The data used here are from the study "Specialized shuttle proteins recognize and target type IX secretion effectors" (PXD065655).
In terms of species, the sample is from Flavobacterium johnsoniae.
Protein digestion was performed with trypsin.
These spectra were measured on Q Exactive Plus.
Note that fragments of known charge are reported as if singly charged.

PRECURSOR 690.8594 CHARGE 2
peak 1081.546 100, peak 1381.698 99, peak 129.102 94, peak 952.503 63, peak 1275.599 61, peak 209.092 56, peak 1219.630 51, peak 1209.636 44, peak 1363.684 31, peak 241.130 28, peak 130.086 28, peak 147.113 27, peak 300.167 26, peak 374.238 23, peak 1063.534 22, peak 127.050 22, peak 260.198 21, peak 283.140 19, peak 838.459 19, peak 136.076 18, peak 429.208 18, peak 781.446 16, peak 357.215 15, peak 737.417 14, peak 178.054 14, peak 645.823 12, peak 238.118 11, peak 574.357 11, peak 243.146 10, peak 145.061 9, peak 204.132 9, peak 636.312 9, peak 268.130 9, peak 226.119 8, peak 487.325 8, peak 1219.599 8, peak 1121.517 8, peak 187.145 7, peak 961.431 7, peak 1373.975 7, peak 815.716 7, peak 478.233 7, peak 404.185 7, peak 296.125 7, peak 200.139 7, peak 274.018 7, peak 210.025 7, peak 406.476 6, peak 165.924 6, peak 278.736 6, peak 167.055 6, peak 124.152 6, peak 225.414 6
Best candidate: (+57.02)-NKENTYSLNIK (80%); alternatively NK(+57.02)ENTYSLNIK (10%)
The fragments leave the site open.
Source protein: Carboxyl-terminal processing protease (SAMN05444388_101511, A0A1M5GQG6)
Protein positions: 624-634
Organism: Flavobacterium johnsoniae
Peak assignments, assuming the first: {"129.102": "y1-H2O", "130.086": "y1-NH3", "136.076": "imm. Y", "147.113": "y1", "260.198": "y2", "283.140": "b2-NH3", "300.167": "b2", "357.215": "y3-NH3", "374.238": "y3", "404.185": "b6^2", "429.208": "b3", "487.325": "y4", "574.357": "y5", "737.417": "y6", "838.459": "y7", "952.503": "y8", "1063.534": "y9-H2O", "1081.546": "y9", "1121.517": "b9", "1209.636": "y10"}